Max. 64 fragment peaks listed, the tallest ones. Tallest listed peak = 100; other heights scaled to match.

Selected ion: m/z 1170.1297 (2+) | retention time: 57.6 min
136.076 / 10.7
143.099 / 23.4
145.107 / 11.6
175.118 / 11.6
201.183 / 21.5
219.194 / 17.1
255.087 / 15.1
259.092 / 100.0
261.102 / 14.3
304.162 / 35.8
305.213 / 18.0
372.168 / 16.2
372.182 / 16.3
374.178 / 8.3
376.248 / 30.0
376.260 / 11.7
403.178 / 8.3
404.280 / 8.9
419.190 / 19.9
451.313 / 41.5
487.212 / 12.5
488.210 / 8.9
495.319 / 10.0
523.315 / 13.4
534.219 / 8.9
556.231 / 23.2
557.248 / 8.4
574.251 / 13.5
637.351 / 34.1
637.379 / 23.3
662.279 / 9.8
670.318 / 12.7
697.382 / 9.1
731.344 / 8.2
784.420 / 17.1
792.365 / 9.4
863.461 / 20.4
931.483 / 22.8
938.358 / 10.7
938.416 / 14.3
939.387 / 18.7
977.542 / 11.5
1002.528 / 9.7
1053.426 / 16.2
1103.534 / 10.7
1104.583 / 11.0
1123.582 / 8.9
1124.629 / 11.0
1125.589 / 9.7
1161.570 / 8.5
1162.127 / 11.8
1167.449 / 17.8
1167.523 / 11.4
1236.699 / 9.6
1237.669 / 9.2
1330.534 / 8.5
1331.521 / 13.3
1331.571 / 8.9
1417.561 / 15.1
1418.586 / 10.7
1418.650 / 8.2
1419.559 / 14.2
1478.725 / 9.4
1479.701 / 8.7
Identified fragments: y1 (451.313) | y3 (697.382) | y4 (784.420) | y5 (931.483) | y6 (1002.528) | b1 (376.248) | b2 (523.315) | b3 (637.351) | b5 (863.461) | b8 (1236.699) | a2 (495.319) | FNPE internal (488.210) | intact tag (305.213)
Likeliest peptide: (itraq8)-AFNPELFLTAFSMDK(itraq8) (confidence 0.99)
Mods: an iTRAQ 8-plex tag on the N-terminus and an iTRAQ 8-plex tag on K15; Monoisotopic mass: 2338.2493 Da; Backbone bonds with an ion: 10 of 14; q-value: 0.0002; Precursor neutral mass: 2338.245 Da

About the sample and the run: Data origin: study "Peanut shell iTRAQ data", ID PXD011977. The sample material stems from Arachis hypogaea. Recorded for this sample: run type: fraction series; material: shell; extract: high-pH reversed-phase peptide fraction; itraq channels: mixed treatment conditions. Proteins were digested with trypsin. Source instrument: TripleTOF 5600.